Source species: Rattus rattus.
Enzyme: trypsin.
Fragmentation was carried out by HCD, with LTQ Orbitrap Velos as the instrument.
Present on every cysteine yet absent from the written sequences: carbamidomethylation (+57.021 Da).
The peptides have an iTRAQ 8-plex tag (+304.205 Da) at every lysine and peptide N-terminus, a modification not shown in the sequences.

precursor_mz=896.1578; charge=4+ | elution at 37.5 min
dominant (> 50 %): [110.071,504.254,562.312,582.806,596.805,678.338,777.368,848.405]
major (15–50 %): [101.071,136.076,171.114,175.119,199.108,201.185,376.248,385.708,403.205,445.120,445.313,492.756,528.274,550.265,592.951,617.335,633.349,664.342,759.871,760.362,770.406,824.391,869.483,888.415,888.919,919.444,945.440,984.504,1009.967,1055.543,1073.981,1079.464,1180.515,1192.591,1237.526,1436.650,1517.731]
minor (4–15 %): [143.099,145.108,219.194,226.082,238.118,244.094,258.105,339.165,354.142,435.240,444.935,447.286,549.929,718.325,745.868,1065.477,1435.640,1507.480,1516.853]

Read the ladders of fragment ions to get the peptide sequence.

Charge 4+ and m/z 896.1578 put the neutral mass of the precursor at 3580.602 Da.

y-ion ladder, read starting at the C-terminus, from H2O plus a proton (19.018):
y1 175.119: +156.101 = R
y? 403.205: +228.086 = a gap (could be M + P, or N + N, in either order)
y? 504.254: +101.049 = T
y? 617.335: +113.081 = L/I
y? 777.368: +160.033 = C(+57.02)
y? 848.405: +71.037 = A
y? 919.444: +71.039 = A
y? 1079.464: +160.020 = C(+57.02)
y? 1180.515: +101.051 = T
y? 1237.526: +57.011 = G
y? 1435.640: +198.114 = a gap (could be P + T, in either order)
Beyond the last y ion, up to the whole peptide (MH+): 2145.97 = a gap, not read here

b ions: N-terminus first, starting mass one proton (1.007):
b1 376.248: +375.241 = A with the terminal +304.21
b2 447.286: +71.038 = A
b3 562.312: +115.026 = D
b4 633.349: +71.037 = A
b5 770.406: +137.057 = H
b6 869.483: +99.077 = V
b7 984.504: +115.021 = D
b8 1055.543: +71.039 = A
b9 1192.591: +137.048 = H

Given the precursor mass, the b ion at 1192.591 and the y ion at 1435.640 break bonds that are 954.39 apart: a gap, not read here

Result: AADAHVDAH(954.39 Da)(198.114 Da)GTCAACLT(228.086 Da)R, incomplete where a mass is shown. L stands for leucine or isoleucine, which have the same mass.

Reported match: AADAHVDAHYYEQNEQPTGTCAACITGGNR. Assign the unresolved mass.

954.39 Da is YYEQNEQ, whose residues add up to 954.372.
198.114 Da is PT, whose residues add up to 198.100.
228.086 Da is GGN, whose residues add up to 228.086.
The peptide's calculated mass is 3580.600 Da.

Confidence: almost certain, 99%
Peak assignments:
  101.071 Imm-Q
  110.071 Imm-H
  136.076 Imm-Y
  171.114 int. PT-CO
  175.119 y(1)
  199.108 int. PT
  226.082 int. NE-H2O
  244.094 int. NE
  258.105 int. EQ
  376.248 b(1)
  385.708 b(5)(2+)
  403.205 y(4)
  435.240 b(6)(2+)
  447.286 b(2)
  492.756 b(7)(2+)
  504.254 y(5)
  528.274 b(8)(2+)
  549.929 b(12)(3+)
  550.265 b(12)(3+) 13C
  562.312 b(3)
  596.805 b(9)(2+)
  617.335 y(6)
  633.349 b(4)
  678.338 b(10)(2+)
  718.325 y(14)(2+)
  759.871 b(11)(2+)
  760.362 b(11)(2+) 13C
  770.406 b(5)
  777.368 y(7)
  824.391 b(12)(2+)
  848.405 y(8)
  869.483 b(6)
  888.415 b(13)(2+)
  888.919 b(13)(2+) 13C
  919.444 y(9)
  945.440 b(14)(2+)
  984.504 b(7)
  1009.967 b(15)(2+)
  1055.543 b(8)
  1065.477 b(16)-NH3(2+)
  1073.981 b(16)(2+)
  1079.464 y(10)
  1180.515 y(11)
  1192.591 b(9)
  1237.526 y(12)
  1435.640 y(14)
  1436.650 y(14) 13C